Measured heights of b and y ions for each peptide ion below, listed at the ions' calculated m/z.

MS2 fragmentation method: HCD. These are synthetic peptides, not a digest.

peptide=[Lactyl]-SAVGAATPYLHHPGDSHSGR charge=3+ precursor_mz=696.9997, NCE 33
[
[175.119]=18.6 = y1
[232.140]=5.7 = y2
[319.172]=9.8 = y3
[406.686]=9.8 = y8++
[458.225]=4.0 = b5
[475.215]=8.3 = y9++
[543.263]=28.1 = y5
[543.745]=9.1 = y10++
[600.287]=9.2 = y11++
[658.290]=6.5 = y6
[681.819]=6.9 = y12++
[715.312]=5.5 = y7
[730.345]=57.8 = y13++
[780.869]=25.8 = y14++
[812.365]=100.0 = y8
[816.387]=16.9 = y15++
[817.384]=9.7 = b16++
[949.423]=40.9 = y9
[1086.482]=19.9 = y10
[1459.682]=15.9 = y13
]

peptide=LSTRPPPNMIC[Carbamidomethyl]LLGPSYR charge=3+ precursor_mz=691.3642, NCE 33
[
[175.119]=13.0 = y1
[201.123]=5.8 = b2
[261.637]=2.4 = y4++
[278.166]=1.6 = b5++
[326.692]=2.8 = b6++
[338.182]=2.2 = y2
[375.219]=4.6 = b7++
[425.214]=2.2 = y3
[432.240]=15.9 = b8++
[458.272]=19.3 = b4
[483.247]=1.3 = y8++
[497.761]=26.0 = b9++
[522.267]=28.1 = y4
[554.303]=8.3 = b10++
[579.289]=100.0 = y5
[634.318]=11.9 = b11++
[690.860]=5.7 = b12++
[692.373]=61.0 = y6
[759.384]=3.3 = y13++
[805.457]=28.5 = y7
[807.910]=1.9 = y14++
[863.473]=49.7 = b8
[885.961]=1.2 = y15++
[965.487]=67.4 = y8
[980.001]=2.9 = y17++
[994.514]=42.1 = b9
[1078.571]=9.4 = y9
[1107.598]=19.9 = b10
[1209.612]=2.1 = y10
[1267.629]=4.9 = b11
[1323.655]=1.2 = y11
[1380.713]=2.8 = b12
[1420.708]=1.9 = y12
]

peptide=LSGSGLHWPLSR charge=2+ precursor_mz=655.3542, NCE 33
[
[175.119]=15.4 = y1
[201.123]=21.1 = b2
[258.145]=2.1 = b3
[262.151]=5.4 = y2
[345.177]=1.1 = b4
[375.235]=4.3 = y3
[398.217]=21.3 = y6++
[402.198]=9.1 = b5
[454.759]=2.9 = y7++
[472.288]=100.0 = y4
[483.269]=5.4 = y8++
[515.282]=3.0 = b6
[526.785]=7.7 = y9++
[555.296]=22.1 = y10++
[598.812]=44.2 = y11++
[652.341]=20.2 = b7
[658.367]=79.3 = y5
[795.426]=54.4 = y6
[838.421]=12.5 = b8
[908.510]=7.4 = y7
[935.473]=2.5 = b9
[965.532]=14.8 = y8
[1048.557]=1.5 = b10
[1052.564]=6.1 = y9
[1109.585]=21.1 = y10
[1196.617]=13.5 = y11
]